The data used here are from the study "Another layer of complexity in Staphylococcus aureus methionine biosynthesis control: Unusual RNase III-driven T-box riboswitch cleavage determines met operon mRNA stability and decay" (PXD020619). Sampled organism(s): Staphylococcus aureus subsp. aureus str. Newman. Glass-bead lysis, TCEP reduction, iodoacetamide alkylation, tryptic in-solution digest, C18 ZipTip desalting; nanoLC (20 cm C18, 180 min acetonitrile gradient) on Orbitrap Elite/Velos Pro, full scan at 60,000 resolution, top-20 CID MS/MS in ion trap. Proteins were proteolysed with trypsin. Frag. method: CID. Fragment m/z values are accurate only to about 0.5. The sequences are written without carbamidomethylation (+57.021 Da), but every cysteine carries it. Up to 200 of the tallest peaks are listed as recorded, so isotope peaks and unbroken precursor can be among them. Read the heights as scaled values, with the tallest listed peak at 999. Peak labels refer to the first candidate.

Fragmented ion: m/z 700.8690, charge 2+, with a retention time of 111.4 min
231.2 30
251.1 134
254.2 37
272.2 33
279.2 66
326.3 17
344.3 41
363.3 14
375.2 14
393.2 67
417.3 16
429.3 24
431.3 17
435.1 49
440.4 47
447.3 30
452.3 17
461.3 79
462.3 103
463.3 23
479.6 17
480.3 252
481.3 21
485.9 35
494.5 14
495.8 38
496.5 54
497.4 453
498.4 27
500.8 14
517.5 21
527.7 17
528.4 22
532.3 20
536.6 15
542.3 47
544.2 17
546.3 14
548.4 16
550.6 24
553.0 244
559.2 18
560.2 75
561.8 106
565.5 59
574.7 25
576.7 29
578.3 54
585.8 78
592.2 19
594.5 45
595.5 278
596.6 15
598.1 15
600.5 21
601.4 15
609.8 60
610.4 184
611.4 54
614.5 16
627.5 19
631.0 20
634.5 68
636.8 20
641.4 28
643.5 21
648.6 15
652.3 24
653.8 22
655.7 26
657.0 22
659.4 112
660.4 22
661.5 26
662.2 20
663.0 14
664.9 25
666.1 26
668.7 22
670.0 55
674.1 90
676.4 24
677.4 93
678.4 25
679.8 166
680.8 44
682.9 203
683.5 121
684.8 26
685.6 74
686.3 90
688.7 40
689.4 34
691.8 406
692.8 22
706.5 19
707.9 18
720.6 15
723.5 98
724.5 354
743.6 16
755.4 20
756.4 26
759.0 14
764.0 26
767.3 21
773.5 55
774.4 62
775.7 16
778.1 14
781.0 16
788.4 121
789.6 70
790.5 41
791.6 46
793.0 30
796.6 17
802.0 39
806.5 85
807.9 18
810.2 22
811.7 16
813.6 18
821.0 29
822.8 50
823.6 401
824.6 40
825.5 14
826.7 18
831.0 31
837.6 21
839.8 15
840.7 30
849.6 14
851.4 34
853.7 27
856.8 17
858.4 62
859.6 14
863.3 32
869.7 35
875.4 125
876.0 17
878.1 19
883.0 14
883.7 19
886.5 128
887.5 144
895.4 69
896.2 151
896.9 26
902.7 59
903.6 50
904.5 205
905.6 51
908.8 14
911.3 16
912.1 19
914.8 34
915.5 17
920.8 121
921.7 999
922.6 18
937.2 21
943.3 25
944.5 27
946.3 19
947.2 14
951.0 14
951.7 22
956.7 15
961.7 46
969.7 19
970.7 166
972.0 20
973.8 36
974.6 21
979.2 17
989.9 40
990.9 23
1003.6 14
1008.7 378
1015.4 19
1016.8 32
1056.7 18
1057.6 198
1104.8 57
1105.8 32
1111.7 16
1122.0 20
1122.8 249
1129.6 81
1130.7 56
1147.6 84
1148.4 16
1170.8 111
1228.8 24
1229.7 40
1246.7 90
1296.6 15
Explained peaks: 921.7 y8 | 497.4 y4 | 691.8 precursor-H2O++ | 1008.7 y9 | 480.3 b4 or y4-NH3 | 1122.8 y10 | 553.0 y10-H2O++ | 904.5 b8 | 610.4 y5 | 887.5 b8-NH3 | 251.1 a2 | 886.5 b8-H2O | 462.3 b4-H2O | 723.5 y6 | 1246.7 b11 | 806.5 y7-H2O | 1147.6 b10 | 1129.6 b10-H2O | 560.2 b5-NH3 | 393.2 b3 | 279.2 b2 | 774.4 b7-NH3 | 773.5 b7-H2O | 611.4 y5 iso1 | 905.6 b8 iso1 | 440.4 y3 | 1229.7 b11-NH3 | 254.2 y2 | 498.4 y4 iso1 | 922.6 y8 iso1
Possible peptides:
1. DYNSPTLIGWVK(+8) (0.99)
Modified residues: a heavy SILAC label on K12
Molecular formula: C59[13C]6H97N13[15N]2O19
Calculated monoisotopic mass: 1399.7227 Da
Intensity explained: 41%
Measured neutral mass: 1399.723 Da